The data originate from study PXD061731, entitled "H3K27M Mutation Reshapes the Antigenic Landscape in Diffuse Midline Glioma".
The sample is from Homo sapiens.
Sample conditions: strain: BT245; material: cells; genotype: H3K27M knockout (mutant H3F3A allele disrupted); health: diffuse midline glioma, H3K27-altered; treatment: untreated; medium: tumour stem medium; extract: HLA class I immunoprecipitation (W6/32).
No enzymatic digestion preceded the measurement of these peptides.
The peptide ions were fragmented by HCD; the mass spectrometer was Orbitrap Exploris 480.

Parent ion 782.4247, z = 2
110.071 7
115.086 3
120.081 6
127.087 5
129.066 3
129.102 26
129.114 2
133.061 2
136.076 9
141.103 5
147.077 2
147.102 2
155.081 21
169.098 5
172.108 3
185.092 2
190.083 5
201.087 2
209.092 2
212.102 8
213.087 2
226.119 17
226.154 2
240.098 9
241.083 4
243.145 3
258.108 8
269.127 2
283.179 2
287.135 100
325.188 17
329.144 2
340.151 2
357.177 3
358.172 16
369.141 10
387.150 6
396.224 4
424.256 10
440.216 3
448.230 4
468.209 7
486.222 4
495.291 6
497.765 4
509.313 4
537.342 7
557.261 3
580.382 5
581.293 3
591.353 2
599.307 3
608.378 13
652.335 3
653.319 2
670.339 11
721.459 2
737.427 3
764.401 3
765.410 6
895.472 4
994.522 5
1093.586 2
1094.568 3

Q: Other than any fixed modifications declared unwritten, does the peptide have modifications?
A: No reportable modification.

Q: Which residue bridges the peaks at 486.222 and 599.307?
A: The gap equals 113.085 and corresponds to leucine or isoleucine (L/I), which has a residue mass of 113.084.

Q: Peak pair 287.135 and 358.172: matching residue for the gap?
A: The spacing of 71.037 matches alanine (A), whose residue mass is 71.037.

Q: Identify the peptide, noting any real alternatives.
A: EQEVLAPQVVLAPGGG 0.99

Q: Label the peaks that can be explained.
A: 287.135 [y4], 155.081 [int(PG)], 226.119 [int(PQ)], 325.188 [int(PQV)], 358.172 [y5], 608.378 [int(PQVVLA)], 670.339 [b6], 369.141 [b3-H2O], 424.256 [int(PQVV)], 240.098 [b2-H2O], 212.102 [int(PGG)], 258.108 [b2], 537.342 [int(PQVVL)], 468.209 [b4-H2O], 387.150 [b3], 127.087 [int(PG-CO)], 169.098 [int(AP)], 190.083 [y3], 141.103 [int(AP-CO)], 994.522 [b9], 486.222 [b4], 241.083 [b2-NH3], 396.224 [int(APQV)], 581.293 [b5-H2O], 599.307 [b5], 652.335 [b6-H2O], 357.177 [int(QEV)], 653.319 [b6-NH3], 133.061 [y2], 1093.586 [b10], 269.127 [y4-H2O]

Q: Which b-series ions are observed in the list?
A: b2, b3, b4, b5, b6, b9 and b10.